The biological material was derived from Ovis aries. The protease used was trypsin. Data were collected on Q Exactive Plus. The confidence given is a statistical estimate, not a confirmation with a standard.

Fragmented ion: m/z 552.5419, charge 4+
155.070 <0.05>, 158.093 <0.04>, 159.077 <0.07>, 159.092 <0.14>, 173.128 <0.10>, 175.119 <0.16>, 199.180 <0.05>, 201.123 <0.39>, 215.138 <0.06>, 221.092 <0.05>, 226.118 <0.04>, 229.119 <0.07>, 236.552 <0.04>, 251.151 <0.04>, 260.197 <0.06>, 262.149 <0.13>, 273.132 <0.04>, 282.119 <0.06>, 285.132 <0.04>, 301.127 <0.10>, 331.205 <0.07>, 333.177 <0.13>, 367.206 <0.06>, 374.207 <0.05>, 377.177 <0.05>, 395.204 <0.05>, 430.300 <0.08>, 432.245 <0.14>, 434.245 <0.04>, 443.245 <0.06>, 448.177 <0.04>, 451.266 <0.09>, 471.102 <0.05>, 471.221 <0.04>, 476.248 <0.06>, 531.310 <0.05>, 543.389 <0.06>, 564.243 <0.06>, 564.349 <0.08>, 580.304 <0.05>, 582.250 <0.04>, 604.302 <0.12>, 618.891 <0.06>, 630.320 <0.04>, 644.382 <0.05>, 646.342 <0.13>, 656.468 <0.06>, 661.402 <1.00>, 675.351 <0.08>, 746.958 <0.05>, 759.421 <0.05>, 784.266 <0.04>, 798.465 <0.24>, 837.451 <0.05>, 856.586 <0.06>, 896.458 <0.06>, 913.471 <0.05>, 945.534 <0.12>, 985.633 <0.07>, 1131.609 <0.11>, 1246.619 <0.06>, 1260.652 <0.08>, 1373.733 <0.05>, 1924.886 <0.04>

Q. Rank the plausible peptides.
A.
* YGLYHSLLEWFHPLYLR - 99%

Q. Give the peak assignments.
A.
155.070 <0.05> [?], 158.093 <0.04> [y1-NH3], 159.077 <0.07> [?], 159.092 <0.14> [imm W], 173.128 <0.10> [internal SL-CO], 175.119 <0.16> [y1], 199.180 <0.05> [?], 201.123 <0.39> [internal SL], 215.138 <0.06> [?], 221.092 <0.05> [b2], 226.118 <0.04> [?], 229.119 <0.07> [?], 236.552 <0.04> [?], 251.151 <0.04> [?], 260.197 <0.06> [?], 262.149 <0.13> [?], 273.132 <0.04> [internal YH-CO], 282.119 <0.06> [?], 285.132 <0.04> [internal FH], 301.127 <0.10> [internal YH], 331.205 <0.07> [y5(2+)], 333.177 <0.13> [?], 367.206 <0.06> [?], 374.207 <0.05> [internal PLY], 377.177 <0.05> [?], 395.204 <0.05> [?], 430.300 <0.08> [?], 432.245 <0.14> [?], 434.245 <0.04> [?], 443.245 <0.06> [?], 448.177 <0.04> [?], 451.266 <0.09> [y3], 471.102 <0.05> [?], 471.221 <0.04> [?], 476.248 <0.06> [?], 531.310 <0.05> [?], 543.389 <0.06> [?], 564.243 <0.06> [?], 564.349 <0.08> [y4], 580.304 <0.05> [?], 582.250 <0.04> [?], 604.302 <0.12> [?], 618.891 <0.06> [?], 630.320 <0.04> [?], 644.382 <0.05> [y5-NH3], 646.342 <0.13> [?], 656.468 <0.06> [?], 661.402 <1.00> [y5], 675.351 <0.08> [?], 746.958 <0.05> [?], 759.421 <0.05> [?], 784.266 <0.04> [?], 798.465 <0.24> [y6], 837.451 <0.05> [?], 856.586 <0.06> [?], 896.458 <0.06> [?], 913.471 <0.05> [?], 945.534 <0.12> [y7], 985.633 <0.07> [?], 1131.609 <0.11> [y8], 1246.619 <0.06> [?], 1260.652 <0.08> [y9], 1373.733 <0.05> [y10], 1924.886 <0.04> [?]
Likely interfering peptide: SALSGHLETVILGLLK (3+), giving b2 159.077, y2 260.197, y4 430.300, y5 543.389, y6 656.468, y8 856.586, y9 985.633